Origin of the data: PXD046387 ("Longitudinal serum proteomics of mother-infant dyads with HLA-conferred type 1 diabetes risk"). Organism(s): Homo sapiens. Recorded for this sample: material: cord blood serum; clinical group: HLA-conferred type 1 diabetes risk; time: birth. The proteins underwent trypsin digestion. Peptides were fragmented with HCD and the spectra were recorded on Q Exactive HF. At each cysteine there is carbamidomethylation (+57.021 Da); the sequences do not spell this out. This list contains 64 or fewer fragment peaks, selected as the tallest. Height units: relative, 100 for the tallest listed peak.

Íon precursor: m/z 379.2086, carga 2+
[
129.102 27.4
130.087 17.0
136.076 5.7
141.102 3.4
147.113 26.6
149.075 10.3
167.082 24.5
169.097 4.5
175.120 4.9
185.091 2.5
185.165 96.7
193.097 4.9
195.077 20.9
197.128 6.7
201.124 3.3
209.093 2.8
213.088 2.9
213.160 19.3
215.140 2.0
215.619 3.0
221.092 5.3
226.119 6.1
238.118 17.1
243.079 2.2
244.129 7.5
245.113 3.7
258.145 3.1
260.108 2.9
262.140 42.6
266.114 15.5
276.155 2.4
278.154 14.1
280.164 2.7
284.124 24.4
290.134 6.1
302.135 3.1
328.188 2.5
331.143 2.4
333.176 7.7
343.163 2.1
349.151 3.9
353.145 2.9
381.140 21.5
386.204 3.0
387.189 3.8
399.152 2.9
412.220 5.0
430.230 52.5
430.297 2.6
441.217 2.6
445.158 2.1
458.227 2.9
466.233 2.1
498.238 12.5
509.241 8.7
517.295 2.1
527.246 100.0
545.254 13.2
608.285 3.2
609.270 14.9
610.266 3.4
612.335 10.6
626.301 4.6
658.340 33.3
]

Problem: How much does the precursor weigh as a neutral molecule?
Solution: With 1.00728 as the proton mass, (m/z − 1.00728) × 2 = 756.403 Da.

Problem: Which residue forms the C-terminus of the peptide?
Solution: Lysine, written K.

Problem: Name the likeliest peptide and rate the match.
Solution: VLS[Formyl]PADK, 90%

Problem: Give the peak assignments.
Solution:
129.10 → y1-H2O
130.09 → y1-NH3
141.10 → internal-PA-CO
147.11 → y1
169.10 → internal-PA
185.09 → internal-S[Formyl]P-CO
185.17 → a2
195.08 → internal-S[Formyl]P-H2O
213.09 → internal-S[Formyl]P
213.16 → b2
215.62 → y4^2
244.13 → y2-H2O
245.11 → y2-NH3
262.14 → y2
266.11 → internal-S[Formyl]PA-H2O
284.12 → internal-S[Formyl]PA
328.19 → b3
333.18 → y3
399.15 → internal-S[Formyl]PAD
412.22 → y4-H2O
430.23 → y4
527.25 → y5-H2O
545.25 → y5
658.34 → y6

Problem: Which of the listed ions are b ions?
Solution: b2 and b3.